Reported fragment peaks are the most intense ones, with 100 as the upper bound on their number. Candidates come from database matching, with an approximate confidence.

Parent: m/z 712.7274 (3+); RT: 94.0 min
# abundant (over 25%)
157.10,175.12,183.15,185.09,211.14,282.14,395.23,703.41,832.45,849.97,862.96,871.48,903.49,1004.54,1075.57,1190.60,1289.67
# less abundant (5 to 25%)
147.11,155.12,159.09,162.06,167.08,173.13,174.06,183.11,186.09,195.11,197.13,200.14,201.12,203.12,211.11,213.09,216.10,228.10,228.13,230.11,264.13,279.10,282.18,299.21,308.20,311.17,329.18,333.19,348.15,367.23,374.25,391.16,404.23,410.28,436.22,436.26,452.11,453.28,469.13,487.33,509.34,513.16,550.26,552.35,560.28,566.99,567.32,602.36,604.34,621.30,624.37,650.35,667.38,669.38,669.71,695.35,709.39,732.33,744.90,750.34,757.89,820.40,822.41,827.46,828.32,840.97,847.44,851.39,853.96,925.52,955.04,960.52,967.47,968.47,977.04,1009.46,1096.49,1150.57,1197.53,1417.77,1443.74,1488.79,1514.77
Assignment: unidentified

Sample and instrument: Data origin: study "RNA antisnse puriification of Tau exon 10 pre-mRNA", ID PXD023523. Sample organism: Homo sapiens. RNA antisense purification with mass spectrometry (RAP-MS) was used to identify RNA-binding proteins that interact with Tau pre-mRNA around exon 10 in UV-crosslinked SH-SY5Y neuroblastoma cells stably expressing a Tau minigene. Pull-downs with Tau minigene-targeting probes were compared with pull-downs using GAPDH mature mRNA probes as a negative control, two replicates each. Conditions of this sample: strain: SH-SY5Y; material: cells; genotype: stably expressing Tau minigene; treatment: Tau minigene pre-mRNA probe pull-down; extract: RNA antisense purification after UV crosslinking. Digest: trypsin. These are HCD spectra acquired on Q Exactive HF.